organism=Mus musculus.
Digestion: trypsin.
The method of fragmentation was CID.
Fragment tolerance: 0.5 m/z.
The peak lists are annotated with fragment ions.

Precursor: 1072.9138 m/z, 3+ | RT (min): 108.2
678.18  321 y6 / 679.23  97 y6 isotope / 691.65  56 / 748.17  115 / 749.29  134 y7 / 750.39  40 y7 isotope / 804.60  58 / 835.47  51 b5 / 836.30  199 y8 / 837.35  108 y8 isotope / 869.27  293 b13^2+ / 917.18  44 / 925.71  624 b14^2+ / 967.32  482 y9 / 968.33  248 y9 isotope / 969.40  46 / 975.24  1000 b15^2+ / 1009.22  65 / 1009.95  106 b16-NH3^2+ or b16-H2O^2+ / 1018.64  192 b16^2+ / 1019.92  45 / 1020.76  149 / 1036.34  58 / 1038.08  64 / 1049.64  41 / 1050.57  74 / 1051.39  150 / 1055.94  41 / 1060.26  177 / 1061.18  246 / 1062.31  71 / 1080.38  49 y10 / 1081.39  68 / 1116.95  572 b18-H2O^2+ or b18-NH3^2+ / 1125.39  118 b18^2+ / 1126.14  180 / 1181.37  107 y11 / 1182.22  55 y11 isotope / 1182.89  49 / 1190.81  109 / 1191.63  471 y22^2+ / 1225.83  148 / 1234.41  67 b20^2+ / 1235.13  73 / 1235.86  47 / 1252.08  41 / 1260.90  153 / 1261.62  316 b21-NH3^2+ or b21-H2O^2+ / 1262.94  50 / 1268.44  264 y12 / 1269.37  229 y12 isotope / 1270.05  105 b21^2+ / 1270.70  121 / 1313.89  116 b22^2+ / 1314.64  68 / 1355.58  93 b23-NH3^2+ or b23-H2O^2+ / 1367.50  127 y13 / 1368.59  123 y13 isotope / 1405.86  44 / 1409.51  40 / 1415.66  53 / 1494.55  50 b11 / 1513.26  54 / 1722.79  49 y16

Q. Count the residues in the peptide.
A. The peptide has 27 residues.

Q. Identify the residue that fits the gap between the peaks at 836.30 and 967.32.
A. A difference of 131.02 is observed; it matches methionine (M), residue mass 131.04.

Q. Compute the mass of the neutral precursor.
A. Computed: 3215.720 Da. Method: (m/z − 1.00728) × 3.

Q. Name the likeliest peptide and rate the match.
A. [TMT6plex]-LHIQNPSFSQINQLVSTIMSASTTTLR
ID confidence: 99%

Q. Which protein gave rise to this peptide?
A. Tubulin gamma-1 chain (Tubg1, P83887), residues 218 to 244 (not unique: other genes encoding it, 1).